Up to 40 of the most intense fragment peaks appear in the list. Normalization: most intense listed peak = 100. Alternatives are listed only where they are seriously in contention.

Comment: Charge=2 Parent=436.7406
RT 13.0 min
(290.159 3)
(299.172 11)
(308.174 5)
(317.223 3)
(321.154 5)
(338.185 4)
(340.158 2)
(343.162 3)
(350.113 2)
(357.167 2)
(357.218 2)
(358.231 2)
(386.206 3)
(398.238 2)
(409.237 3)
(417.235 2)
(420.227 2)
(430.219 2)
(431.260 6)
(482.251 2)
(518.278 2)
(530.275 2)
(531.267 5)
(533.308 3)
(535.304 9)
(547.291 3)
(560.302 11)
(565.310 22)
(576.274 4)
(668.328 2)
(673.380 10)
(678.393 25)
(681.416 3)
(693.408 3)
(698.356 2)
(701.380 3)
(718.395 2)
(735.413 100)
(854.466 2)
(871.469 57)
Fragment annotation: {"y2+": 338.185, "y4+": 565.310, "y5+": 678.393, "y6+": 735.413, "b3+": 308.174, "b5+": 535.304, "b6+": 698.356, "y2-NH3+": 321.154, "y3-NH3+": 420.227, "y6-NH3+": 718.395, "b3-H2O+": 290.159, "b5-NH3+": 518.278, "int(GIQ)": 299.172, "int(GIQV)": 398.238}
Top hit: HGIQVYR 0.99
Modifications: none; Chemical formula: C39H61N13O10; Theoretical neutral mass: 871.4664 Da; Mass error: +0.2 ppm; Explained intensity: 58%; Protein match: ATP phosphoribosyltransferase (hisG, Q579Q6); Organism: Brucella abortus; Residues the ladder does not order: Q4-V5

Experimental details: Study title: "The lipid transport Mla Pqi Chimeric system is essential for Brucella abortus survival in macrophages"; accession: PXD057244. Species of origin: Brucella abortus. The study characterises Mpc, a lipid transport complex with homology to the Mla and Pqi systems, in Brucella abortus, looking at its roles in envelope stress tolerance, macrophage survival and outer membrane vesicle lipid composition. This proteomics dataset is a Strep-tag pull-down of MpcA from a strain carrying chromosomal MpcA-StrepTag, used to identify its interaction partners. Recorded for this sample: material: cell lysate; extract: Strep-tag affinity pull-down of MpcA (MagStrep XT beads). The digestion used trypsin. Instrument of acquisition: timsTOF Pro.